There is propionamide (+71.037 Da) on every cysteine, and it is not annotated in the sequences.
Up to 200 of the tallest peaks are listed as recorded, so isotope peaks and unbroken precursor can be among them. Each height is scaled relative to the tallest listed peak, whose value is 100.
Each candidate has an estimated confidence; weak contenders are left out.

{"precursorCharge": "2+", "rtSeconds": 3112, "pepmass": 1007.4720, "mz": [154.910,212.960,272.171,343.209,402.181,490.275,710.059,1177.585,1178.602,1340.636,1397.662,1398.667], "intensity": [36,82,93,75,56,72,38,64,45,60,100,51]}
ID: LNCSQGYTEENTIFAPR, strong
Elemental formula: C86H132N24O30S; Calculated monoisotopic mass: 2012.9262 Da; Mass error: +1.6 ppm
Fragment assignments:
  272.17 y2
  343.21 y3
  490.28 y4
  1177.59 y10
  1340.64 y11
  1397.66 y12
  402.18 b3
  1398.67 y12 isotope

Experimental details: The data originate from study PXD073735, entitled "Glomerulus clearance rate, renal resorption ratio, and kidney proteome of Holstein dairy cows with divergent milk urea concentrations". Sample organism: Bos taurus. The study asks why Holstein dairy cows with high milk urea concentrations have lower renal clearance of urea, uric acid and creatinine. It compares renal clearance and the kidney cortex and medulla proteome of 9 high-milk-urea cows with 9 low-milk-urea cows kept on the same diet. Conditions of this sample: strain: German Holstein; material: kidney cortex and medulla; medium: total mixed ration, 15% crude protein. The sample was digested using trypsin. Acquisition instrument: Q Exactive HF.